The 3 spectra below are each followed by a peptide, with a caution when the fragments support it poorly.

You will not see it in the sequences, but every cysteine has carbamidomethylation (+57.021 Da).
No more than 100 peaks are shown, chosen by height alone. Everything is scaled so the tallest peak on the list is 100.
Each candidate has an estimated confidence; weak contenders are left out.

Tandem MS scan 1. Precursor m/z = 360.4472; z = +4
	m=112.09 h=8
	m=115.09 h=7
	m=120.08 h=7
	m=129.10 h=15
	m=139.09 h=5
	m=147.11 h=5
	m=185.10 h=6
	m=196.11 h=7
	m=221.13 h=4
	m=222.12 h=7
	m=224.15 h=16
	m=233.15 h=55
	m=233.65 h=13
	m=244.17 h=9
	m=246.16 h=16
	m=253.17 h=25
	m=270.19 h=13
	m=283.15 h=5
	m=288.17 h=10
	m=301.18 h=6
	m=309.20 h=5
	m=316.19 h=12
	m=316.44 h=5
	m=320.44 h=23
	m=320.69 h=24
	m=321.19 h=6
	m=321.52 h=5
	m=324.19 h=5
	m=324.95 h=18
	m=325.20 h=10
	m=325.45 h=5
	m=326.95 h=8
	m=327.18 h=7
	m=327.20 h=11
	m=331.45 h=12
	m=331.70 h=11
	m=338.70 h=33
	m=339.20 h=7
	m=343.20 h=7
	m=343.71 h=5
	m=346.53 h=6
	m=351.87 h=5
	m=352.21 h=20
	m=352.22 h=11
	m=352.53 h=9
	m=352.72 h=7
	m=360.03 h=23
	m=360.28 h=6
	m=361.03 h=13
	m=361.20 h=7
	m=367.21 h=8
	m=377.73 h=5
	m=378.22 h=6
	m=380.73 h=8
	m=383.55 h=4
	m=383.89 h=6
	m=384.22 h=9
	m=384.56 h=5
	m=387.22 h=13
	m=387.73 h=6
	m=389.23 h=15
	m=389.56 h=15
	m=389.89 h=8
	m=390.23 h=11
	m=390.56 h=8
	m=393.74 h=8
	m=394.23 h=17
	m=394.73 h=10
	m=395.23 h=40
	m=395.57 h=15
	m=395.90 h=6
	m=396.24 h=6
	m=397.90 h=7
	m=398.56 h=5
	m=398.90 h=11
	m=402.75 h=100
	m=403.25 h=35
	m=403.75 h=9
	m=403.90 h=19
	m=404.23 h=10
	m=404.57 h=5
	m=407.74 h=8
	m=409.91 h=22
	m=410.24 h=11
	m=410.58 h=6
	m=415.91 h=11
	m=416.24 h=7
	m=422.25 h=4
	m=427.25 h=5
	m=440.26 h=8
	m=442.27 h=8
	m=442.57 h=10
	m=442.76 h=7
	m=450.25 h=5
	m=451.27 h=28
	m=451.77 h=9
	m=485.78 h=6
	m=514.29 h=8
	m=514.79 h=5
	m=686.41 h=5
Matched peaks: 112.09 -> imm(R-NH3), 120.08 -> imm(F), 129.10 -> y1-H2O, 147.11 -> y1, 244.17 -> y2, 253.17 -> b2-NH3, 270.19 -> b2, 301.18 -> y7+++, 343.71 -> y5-NH3++, 352.22 -> y5++, 352.72 -> y5++ isotope, 393.74 -> y6-H2O++, 394.23 -> y6-NH3++, 394.73 -> y6-NH3++ isotope, 402.75 -> y6++, 403.25 -> y6++ isotope, 403.75 -> y6++ 2nd isotope, 440.26 -> b4-H3PO4, 442.27 -> y7-H2O++, 442.57 -> y10+++, 442.76 -> y7-NH3++, 451.27 -> y7++, 451.77 -> y7++ isotope, 485.78 -> y8-H3PO4++, 686.41 -> y5-NH3
Likeliest peptide: IRTS[Phospho]PTFRRPK (fairly confident, 90%)

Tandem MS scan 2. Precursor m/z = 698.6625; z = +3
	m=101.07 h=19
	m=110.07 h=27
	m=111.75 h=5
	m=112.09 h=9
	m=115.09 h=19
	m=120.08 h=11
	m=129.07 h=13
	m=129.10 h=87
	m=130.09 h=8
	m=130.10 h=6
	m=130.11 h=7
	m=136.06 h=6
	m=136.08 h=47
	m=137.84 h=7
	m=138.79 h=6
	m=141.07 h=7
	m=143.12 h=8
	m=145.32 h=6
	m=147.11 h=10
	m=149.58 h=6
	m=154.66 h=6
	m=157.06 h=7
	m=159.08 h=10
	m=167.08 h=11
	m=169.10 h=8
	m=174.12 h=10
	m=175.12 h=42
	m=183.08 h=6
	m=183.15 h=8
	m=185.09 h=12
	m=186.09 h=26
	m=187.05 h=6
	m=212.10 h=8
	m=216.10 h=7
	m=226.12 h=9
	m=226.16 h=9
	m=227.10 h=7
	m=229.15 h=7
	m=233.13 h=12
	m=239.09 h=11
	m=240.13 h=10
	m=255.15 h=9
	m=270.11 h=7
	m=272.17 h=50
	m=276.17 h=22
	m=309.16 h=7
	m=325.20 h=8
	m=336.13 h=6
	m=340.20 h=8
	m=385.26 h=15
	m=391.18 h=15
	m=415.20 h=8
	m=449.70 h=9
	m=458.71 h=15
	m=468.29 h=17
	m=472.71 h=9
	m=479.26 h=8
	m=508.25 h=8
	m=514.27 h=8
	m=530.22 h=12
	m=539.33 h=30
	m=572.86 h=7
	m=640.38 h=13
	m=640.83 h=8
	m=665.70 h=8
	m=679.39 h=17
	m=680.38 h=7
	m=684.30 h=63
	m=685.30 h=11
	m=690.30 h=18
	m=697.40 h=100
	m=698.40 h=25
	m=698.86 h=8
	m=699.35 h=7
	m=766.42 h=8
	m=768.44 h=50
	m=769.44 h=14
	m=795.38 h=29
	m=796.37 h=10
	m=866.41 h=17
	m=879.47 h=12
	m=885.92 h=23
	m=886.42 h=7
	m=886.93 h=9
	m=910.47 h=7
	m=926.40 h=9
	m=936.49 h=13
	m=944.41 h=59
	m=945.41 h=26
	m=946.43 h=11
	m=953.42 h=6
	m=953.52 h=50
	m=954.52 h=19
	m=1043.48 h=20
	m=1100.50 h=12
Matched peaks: none made
Likeliest peptide: no peptide assigned

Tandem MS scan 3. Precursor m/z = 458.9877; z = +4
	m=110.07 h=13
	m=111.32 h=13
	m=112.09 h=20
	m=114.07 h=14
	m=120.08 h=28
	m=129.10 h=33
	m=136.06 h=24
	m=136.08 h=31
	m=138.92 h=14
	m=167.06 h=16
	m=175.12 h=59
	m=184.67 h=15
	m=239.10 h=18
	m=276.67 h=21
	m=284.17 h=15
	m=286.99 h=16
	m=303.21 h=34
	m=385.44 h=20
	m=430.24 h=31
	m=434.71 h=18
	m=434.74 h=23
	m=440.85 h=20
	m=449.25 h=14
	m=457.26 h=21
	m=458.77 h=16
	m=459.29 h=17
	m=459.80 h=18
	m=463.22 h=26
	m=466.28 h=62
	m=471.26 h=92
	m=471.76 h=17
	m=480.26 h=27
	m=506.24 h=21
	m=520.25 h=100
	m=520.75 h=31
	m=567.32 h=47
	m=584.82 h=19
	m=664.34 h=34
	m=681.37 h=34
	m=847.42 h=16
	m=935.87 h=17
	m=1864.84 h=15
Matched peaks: 112.09 -> imm(R-NH3), 120.08 -> imm(F), 136.08 -> imm(Y), 175.12 -> y1, 276.67 -> b5-H3PO4++, 284.17 -> y4++, 303.21 -> y2, 434.71 -> b7++, 449.25 -> y3-NH3, 463.22 -> b8++, 466.28 -> y3, 471.26 -> b9-H3PO4++, 471.76 -> b9-H3PO4++ isotope, 520.25 -> b9++, 520.75 -> b9++ isotope, 567.32 -> y4, 584.82 -> b11-H3PO4++, 664.34 -> y5-NH3, 681.37 -> y5
Likeliest peptide: LRGRS[Phospho]FAGNLNTYKR (confident, 99%)

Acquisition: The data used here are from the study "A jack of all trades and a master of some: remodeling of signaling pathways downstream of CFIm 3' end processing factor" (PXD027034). Biological source: Homo sapiens. The sample: material: cultured cells (cell line). Recorded on Q Exactive HF.